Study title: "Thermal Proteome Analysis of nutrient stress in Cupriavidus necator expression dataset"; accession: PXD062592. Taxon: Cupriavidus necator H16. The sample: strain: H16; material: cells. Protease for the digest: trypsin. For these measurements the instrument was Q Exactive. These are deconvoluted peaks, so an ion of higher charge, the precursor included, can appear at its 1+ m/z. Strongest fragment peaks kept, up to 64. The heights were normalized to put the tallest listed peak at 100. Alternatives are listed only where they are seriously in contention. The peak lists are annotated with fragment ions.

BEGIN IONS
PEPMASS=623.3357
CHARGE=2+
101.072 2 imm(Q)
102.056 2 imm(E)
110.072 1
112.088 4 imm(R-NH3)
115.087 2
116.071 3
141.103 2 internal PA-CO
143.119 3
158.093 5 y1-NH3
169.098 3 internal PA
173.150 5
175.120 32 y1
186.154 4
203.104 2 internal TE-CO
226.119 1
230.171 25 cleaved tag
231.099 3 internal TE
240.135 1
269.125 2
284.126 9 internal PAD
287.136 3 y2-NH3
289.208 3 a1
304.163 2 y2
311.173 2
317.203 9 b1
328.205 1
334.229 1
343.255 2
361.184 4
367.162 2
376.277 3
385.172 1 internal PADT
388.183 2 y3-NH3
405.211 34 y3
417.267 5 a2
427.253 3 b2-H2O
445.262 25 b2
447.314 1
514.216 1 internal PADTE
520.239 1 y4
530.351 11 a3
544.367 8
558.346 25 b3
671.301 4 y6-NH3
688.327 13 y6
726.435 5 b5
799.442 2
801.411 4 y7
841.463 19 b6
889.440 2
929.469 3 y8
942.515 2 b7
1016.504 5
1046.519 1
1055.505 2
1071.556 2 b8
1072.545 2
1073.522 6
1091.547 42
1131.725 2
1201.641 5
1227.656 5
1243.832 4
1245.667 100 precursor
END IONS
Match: (+229.16)-SQLPADTER (prob. 99%)
Molecular formula: C49[13C]4H89N14[15N]O19
Theoretical neutral mass: 1244.6564 Da
Precursor error: +0.4 ppm
Explained intensity: 75%
Backbone bonds with an ion: 7 of 8
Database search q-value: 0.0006
Organism: Cupriavidus necator
Neutral mass: 1244.657 Da
Stretches of unproven order: P4-A5